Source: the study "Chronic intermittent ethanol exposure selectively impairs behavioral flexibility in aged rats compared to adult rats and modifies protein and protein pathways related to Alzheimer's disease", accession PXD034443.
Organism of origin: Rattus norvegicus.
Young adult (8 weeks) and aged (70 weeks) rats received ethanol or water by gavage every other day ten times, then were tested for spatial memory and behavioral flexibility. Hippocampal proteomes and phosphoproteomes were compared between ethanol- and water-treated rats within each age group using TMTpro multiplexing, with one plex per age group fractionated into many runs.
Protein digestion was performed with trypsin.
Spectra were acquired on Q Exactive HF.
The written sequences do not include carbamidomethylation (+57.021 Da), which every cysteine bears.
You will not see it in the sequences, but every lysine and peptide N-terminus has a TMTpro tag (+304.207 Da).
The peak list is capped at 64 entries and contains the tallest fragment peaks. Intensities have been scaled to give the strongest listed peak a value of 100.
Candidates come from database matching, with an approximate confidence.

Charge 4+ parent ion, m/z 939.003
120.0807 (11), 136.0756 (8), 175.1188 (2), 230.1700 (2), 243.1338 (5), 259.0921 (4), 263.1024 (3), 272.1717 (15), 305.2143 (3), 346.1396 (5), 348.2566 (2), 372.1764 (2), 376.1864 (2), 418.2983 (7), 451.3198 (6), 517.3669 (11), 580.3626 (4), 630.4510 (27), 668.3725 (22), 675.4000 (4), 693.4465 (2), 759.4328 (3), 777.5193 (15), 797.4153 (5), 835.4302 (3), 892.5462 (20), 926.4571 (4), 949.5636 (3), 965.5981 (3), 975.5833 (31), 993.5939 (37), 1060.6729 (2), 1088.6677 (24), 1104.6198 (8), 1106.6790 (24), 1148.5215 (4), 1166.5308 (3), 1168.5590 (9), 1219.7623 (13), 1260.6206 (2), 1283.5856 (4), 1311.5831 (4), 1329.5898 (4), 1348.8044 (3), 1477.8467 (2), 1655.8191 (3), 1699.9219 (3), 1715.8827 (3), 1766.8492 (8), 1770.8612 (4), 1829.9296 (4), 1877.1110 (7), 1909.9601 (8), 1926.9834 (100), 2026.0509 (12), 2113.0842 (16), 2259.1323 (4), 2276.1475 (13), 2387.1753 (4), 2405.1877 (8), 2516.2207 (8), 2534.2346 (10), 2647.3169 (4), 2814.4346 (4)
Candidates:
1) IVLFDTLLEEYSVPNKDNQEEPGLEPR [99%]
Modified residues: only the fixed ones | Intensity explained: 86% | Bond coverage: 22 of 26 | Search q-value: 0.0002 | Protein's organism: Rattus norvegicus | Order taken from the database: N18-Q19, P22-E25
Peak labels:
175.1188	y1
272.1717	y2
668.3725	y6
797.4153	y7
926.4571	y8
1168.5590	y10
1283.5856	y11
1715.8827	y12
1829.9296	y13
1926.9834	y14
2026.0509	y15
2113.0842	y16
2276.1475	y17
2405.1877	y18
2534.2346	y19
2647.3169	y20
418.2983	b1
517.3669	b2
630.4510	b3
777.5193	b4
892.5462	b5
993.5939	b6
1106.6790	b7
1219.7623	b8
1348.8044	b9
1477.8467	b10
1909.9601	y14-NH3
2259.1323	y17-NH3
2387.1753	y18-H2O
2516.2207	y19-H2O
975.5833	b6-H2O
1088.6677	b7-H2O
965.5981	a6
243.1338	LE internal
259.0921	EE internal
263.1024	FD internal
372.1764	LEE internal
376.1864	LFD internal
759.4328	PNKD internal
120.0807	imm(F)
136.0756	imm(Y)
305.2143	intact tag